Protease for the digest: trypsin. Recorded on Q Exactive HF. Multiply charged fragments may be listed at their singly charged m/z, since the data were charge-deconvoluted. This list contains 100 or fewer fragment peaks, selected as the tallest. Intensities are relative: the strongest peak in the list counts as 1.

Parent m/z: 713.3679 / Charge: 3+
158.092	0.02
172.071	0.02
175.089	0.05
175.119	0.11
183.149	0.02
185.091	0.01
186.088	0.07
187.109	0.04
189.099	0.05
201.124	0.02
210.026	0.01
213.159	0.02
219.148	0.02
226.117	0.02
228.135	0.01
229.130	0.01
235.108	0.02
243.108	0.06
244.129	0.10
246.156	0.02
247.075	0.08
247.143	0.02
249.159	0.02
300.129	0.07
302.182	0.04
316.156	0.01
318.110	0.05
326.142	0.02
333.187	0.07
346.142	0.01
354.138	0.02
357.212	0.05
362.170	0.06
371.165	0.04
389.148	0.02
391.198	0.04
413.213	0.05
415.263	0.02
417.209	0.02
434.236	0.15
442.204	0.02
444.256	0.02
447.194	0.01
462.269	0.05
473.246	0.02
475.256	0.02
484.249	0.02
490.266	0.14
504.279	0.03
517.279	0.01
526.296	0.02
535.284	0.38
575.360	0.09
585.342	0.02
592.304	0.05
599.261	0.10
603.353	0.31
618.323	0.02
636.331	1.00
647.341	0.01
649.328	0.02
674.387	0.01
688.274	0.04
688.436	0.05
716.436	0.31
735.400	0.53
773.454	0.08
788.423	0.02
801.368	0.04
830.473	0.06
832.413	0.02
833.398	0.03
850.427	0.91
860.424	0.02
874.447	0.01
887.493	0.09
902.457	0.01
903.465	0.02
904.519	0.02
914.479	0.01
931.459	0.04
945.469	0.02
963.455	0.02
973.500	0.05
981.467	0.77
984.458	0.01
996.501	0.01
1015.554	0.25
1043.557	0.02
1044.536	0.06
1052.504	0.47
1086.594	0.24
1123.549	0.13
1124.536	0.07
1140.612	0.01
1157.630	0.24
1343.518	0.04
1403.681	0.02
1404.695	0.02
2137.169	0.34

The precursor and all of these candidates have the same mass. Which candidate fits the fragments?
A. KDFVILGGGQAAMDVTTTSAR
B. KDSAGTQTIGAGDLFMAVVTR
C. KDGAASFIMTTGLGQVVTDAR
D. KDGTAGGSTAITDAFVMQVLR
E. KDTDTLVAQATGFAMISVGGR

Candidate A. Matched b and y ions: 27 for A, 3 for B, 7 for C, 2 for D and 5 for E.

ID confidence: 0.99
Assignments: y6 636.331 | y8 850.427 | y9 981.467 | y7 735.400 | y10 1052.504 | y5 535.284 | b5 603.353 | b6 716.436 | b10 1015.554 | b11 1086.594 | b12 1157.630 | y4 434.236 | b4 490.266 | y11 1123.549 | y1 175.119 | b2 244.129 | b9 887.493 | int. MD 247.075 | b7 773.454 | int. GQ 186.088 | y3 333.187 | int. GGGQ 300.129 | int. DFV 362.170 | int. GGQ 243.108 | b8 830.473 | b20-H2O(2+) 973.500 | a4 462.269 | int. AMD 318.110 | a6 688.436 | b5(2+) 302.182 | b3 391.198 | y8-NH3 833.398 | b18(2+) 903.465 | y2 246.156 | y8-H2O 832.413 | int. DFVI 475.256 | y1-NH3 158.092 | y4-NH3 417.209 | b14 1403.681 | b14 iso1 1404.695 | int. VT 201.124 | int. FV 247.143 | y9-H2O 963.455 | y6-H2O 618.323 | int. FV-CO 219.148 | int. VI 213.159 | b5-H2O 585.342 | int. GGG 172.071 | b2-H2O 226.117 | b4-NH3 473.246 | b9(2+) 444.256 | int. AAMD 389.148 | int. MDV 346.142 | int. MDVT 447.194 | y3-NH3 316.156 | y20-H2O(2+) 996.501 | y18(2+) 874.447 | y5-H2O 517.279 | y2-NH3 229.130 | b12-NH3 1140.612 | int. LGG 228.135